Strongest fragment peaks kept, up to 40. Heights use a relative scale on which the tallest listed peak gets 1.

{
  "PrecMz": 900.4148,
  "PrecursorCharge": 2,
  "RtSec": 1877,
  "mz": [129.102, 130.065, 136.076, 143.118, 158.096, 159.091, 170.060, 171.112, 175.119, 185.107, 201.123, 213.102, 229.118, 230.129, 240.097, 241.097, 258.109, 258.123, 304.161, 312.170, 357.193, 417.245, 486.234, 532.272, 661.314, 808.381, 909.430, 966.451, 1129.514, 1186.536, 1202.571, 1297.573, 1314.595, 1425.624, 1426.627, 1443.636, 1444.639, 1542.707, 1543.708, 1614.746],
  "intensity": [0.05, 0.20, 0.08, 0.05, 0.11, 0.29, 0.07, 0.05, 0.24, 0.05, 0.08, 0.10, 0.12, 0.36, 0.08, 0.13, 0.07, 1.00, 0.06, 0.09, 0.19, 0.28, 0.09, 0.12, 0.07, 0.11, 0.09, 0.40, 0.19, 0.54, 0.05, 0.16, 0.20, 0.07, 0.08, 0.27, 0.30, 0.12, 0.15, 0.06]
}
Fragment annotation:
175.119,y1 +R
304.161,y2 +E
417.245,y3 +L
532.272,y4 +D
661.314,y5 +E
808.381,y6 +F
909.430,y7 +T
966.451,y8 +G
1129.514,y9 +Y
1186.536,y10 +G
1314.595,y11 +Q
1443.636,y12 +E
1542.707,y13 +V
258.123,b2 +WA
357.193,b3 +V
486.234,b4 +E
1297.573,y11-17
1425.624,y12-18
230.129,a2
143.118,int AV-28
171.112,int AV
201.123,int VE-28
229.118,int VE
240.097,int EQ-18
258.109,int EQ
136.076,imm Y
159.091,imm W
1426.627,y12-18 13C
1444.639,y12 13C
1543.708,y13 13C
Best candidate: WAVEQGYGTFEDLER (near certain, 99%)
Modifications: none; Molecular formula: C81H114N20O27; Error: -0.7 ppm; Backbone bonds with an ion: 13 of 14; Protein: tRNA-splicing ligase RtcB (rtcB, B5Y888); Species: Coprothermobacter proteolyticus; Order not shown by the fragments: W1-A2

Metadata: Sample conditions: organism: SEM1b microbial consortium (Ruminiclostridium thermocellum, Coprothermobacter proteolyticus, Methanothermobacter thermautotrophicus and others); material: cells from culture; medium: spruce cellulose medium; time: 18 h. Enzyme: trypsin. The peptide ions were fragmented by HCD; the mass spectrometer was Q Exactive.